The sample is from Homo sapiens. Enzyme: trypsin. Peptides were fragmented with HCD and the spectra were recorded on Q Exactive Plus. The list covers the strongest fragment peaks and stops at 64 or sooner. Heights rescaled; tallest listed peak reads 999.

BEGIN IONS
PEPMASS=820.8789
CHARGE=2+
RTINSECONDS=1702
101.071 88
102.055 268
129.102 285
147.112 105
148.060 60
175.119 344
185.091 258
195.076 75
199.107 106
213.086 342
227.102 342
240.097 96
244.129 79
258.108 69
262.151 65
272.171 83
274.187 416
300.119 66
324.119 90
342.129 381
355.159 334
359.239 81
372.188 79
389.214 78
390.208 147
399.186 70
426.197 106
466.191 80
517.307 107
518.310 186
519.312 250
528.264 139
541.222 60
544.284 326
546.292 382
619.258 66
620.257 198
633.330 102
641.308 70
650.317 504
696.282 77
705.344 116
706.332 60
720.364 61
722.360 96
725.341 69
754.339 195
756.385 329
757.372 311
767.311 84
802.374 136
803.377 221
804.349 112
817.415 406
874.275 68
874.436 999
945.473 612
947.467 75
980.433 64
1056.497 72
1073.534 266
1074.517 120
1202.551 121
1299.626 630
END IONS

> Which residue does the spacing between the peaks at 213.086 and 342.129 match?
The spacing of 129.043 matches glutamate (E), whose residue mass is 129.043.

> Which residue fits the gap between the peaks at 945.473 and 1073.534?
The residue mass of glutamine (Q) is 128.059, which matches the gap of 128.061.

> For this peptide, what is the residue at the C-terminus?
Arginine (R).

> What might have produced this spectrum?
DPEPEQAGPSSGVTNR [confident, 99%]

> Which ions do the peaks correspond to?
101.071 is imm(Q), 102.055 is imm(E), 175.119 is y1+, 185.091 is a2+, 195.076 is b2-H2O+, 199.107 is internal-PE-CO, 213.086 is b2+, 227.102 is internal-PE, 240.097 is internal-EQ-H2O, 244.129 is internal-SGV, 258.108 is internal-EQ, 324.119 is b3-H2O+, 342.129 is b3+, 355.159 is internal-PEQ, 372.188 is internal-GVTN, 390.208 is y3+, 426.197 is internal-PEQA, 528.264 is y11-H2O++, 633.330 is y6+, 641.308 is y13-H2O++, 650.317 is y13++, 696.282 is b6+, 706.332 is y14-NH3++, 720.364 is y7+, 817.415 is y8+, 874.436 is y9+, 945.473 is y10+, 1056.497 is y11-NH3+, 1073.534 is y11+, 1299.626 is y13+

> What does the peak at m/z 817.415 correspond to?
The signal at m/z 817.415 is annotated y8+: the last 8 residues (PSSGVTNR), charge 1+.

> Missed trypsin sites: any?
No, none.